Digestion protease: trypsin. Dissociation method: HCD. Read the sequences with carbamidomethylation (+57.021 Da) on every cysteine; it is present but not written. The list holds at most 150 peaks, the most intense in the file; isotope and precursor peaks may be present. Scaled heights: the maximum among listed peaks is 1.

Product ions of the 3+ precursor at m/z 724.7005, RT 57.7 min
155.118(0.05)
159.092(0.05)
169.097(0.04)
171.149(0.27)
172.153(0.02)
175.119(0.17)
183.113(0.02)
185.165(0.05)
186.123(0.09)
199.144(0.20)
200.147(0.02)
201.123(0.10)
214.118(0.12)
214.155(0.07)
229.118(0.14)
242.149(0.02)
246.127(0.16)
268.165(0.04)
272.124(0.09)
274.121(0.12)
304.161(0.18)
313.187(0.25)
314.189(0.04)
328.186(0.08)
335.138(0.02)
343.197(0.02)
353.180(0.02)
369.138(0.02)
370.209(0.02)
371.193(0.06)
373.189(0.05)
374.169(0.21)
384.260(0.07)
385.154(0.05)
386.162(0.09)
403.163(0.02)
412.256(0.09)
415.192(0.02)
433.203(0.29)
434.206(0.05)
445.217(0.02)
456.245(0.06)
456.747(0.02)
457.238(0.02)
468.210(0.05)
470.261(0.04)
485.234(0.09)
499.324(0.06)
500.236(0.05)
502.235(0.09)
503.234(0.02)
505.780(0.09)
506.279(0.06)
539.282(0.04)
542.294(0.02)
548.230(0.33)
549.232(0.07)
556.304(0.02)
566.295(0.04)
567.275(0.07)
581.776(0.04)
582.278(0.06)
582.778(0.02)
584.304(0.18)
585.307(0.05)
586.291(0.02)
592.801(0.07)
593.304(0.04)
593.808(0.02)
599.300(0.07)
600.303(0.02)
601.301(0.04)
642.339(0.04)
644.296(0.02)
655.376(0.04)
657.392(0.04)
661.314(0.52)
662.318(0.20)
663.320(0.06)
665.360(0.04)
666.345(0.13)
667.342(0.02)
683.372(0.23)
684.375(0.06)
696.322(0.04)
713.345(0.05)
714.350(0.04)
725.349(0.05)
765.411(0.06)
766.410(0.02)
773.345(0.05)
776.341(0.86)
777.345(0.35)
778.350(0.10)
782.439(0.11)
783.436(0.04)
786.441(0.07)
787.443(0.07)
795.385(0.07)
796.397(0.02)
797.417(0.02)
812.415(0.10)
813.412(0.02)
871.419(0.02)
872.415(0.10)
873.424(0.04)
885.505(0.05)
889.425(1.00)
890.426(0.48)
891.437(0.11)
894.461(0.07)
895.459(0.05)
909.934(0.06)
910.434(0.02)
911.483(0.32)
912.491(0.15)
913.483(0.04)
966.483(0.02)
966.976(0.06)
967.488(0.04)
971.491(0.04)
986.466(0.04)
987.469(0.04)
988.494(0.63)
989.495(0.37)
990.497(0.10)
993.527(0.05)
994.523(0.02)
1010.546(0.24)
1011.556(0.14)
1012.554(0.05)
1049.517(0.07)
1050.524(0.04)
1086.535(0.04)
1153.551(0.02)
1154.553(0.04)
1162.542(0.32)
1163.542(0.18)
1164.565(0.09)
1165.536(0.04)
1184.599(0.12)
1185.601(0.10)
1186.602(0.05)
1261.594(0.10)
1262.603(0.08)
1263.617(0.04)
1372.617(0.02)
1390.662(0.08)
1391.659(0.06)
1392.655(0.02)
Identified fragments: nothing assigned
Call: not identified